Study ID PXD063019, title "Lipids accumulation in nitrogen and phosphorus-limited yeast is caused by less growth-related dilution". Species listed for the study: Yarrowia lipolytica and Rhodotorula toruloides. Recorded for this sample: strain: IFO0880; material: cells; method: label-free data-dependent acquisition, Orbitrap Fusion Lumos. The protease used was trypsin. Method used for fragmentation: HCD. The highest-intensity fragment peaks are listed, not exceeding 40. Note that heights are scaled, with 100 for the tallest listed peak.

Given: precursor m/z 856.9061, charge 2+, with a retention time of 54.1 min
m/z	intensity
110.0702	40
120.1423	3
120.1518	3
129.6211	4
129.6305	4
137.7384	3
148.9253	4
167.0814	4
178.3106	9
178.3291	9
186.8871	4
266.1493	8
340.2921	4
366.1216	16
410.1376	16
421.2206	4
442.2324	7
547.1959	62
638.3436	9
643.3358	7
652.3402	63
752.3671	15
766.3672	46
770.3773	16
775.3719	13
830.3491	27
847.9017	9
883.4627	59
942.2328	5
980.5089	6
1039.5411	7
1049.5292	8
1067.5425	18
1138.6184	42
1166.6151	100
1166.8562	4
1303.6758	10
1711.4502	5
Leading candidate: RAVEEAGGLPSVHC(nem)Y, 0.99
Modifications: N-ethylmaleimide on C14
Intensity explained: 85%
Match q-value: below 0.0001
Source protein: tRNA (guanine(37)-N1)-methyltransferase (FGENESH: predicted gene_9.475, A0A0K3CK22)
Species: Rhodotorula toruloides
Neutral mass: 1711.798 Da
Order not shown by the fragments: R1-G8
Assigned peaks:
110.0702	40	imm. H
120.1423	3	unassigned
120.1518	3	unassigned
129.6211	4	unassigned
129.6305	4	unassigned
137.7384	3	unassigned
148.9253	4	unassigned
167.0814	4	unassigned
178.3106	9	unassigned
178.3291	9	unassigned
186.8871	4	unassigned
266.1493	8	unassigned
340.2921	4	unassigned
366.1216	16	internal HC(nem)
410.1376	16	y2
421.2206	4	internal PSVH
442.2324	7	b9 2+
547.1959	62	y3
638.3436	9	unassigned
643.3358	7	b13-H2O 2+
652.3402	63	b13 2+
752.3671	15	b8-H2O
766.3672	46	b14 2+
770.3773	16	b8
775.3719	13	unassigned
830.3491	27	y6
847.9017	9	precursor-H2O 2+
883.4627	59	b9
942.2328	5	unassigned
980.5089	6	b10
1039.5411	7	unassigned
1049.5292	8	b11-H2O
1067.5425	18	b11
1138.6184	42	a12
1166.6151	100	b12
1166.8562	4	unassigned
1303.6758	10	b13
1711.4502	5	unassigned